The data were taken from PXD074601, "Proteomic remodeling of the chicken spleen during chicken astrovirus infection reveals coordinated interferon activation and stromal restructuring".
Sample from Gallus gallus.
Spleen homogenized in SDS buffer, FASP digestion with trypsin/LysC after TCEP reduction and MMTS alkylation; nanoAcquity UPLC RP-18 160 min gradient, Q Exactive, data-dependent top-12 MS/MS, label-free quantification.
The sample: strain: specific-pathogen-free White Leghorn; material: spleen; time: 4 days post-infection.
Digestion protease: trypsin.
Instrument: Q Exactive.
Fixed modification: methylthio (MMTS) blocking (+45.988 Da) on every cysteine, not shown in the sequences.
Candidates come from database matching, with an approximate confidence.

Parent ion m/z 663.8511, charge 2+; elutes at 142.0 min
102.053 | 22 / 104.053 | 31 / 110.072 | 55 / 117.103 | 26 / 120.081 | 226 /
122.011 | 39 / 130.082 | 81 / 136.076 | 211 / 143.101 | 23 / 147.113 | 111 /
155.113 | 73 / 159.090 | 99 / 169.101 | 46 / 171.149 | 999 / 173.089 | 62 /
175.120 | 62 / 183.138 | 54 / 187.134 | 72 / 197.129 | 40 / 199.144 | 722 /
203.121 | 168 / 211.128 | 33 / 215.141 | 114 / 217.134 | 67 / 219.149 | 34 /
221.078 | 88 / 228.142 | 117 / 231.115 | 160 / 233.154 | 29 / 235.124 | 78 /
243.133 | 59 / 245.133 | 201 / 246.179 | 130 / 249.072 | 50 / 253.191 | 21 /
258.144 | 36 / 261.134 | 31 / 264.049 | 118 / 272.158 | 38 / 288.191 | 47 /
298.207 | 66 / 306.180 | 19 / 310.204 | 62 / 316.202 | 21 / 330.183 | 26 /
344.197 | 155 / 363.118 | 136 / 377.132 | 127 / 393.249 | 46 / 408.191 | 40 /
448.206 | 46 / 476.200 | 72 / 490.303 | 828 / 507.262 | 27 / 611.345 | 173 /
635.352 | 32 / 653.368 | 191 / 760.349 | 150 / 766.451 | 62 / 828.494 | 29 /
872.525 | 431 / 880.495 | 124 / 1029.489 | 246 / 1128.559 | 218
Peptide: VVVCNLYPFVK
Posterior probability: 0.99
PTMs: only the fixed ones; Precursor error: +0.0 ppm; Explained intensity: 62%; Backbone bonds with an ion: 9 of 10; Neutral mass: 1325.688 Da; Order not fixed by the main ion series: none
Interpreted peaks: 120.081 -> imm(F), 136.076 -> imm(Y), 147.113 -> y1, 171.149 -> a2, 199.144 -> b2, 221.078 -> int VC-CO, 246.179 -> y2, 249.072 -> int VC, 264.049 -> int CN, 344.197 -> int PFV, 363.118 -> int VCN, 377.132 -> int CNL, 393.249 -> y3, 408.191 -> int YPF, 476.200 -> int VCNL, 490.303 -> y4, 507.262 -> int YPFV, 653.368 -> y5, 766.451 -> y6, 880.495 -> y7, 1029.489 -> y8, 1128.559 -> y9